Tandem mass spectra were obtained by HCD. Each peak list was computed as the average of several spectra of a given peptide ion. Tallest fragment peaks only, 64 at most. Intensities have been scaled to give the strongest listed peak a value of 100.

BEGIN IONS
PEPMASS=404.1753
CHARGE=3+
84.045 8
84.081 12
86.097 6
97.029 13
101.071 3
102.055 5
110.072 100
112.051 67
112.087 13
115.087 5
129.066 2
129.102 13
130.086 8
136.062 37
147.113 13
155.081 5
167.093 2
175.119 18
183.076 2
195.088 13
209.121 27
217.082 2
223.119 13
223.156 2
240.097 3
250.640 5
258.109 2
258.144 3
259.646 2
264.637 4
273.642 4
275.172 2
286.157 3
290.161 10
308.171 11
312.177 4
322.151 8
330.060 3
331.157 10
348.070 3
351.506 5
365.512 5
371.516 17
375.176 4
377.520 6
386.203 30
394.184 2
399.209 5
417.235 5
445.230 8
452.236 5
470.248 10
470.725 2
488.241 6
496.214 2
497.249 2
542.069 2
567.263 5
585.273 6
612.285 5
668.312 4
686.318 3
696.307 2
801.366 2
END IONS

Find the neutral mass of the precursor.
The expression (m/z − 1.00728) × 3 evaluates to 1209.504 Da.

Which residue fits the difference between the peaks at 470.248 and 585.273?
Peak-to-peak difference 115.025; matches aspartate (D), residue mass 115.027.

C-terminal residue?
The residue is arginine (R).

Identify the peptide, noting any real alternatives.
1. HGLHT[Phospho]DASHR | 99%

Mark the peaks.
175.12 y1 | 312.18 y2 | 399.21 y3 | 470.25 y4 | 585.27 y5 | 195.09 b2 | 308.17 b3 | 445.23 b4 | 223.12 b4++ | 452.24 y4-H2O | 567.26 y5-H2O | 668.31 y6-H3PO4 | 488.24 y9-H3PO4++ | 290.16 b3-H2O | 264.64 b5-H3PO4++ | 322.15 b6-H3PO4++ | 801.37 b8-H3PO4 | 167.09 a2 | 417.24 a4 | 371.52 precursor-H3PO4+++ | 86.10 immonium L/I | 110.07 immonium H | 112.09 immonium R-NH3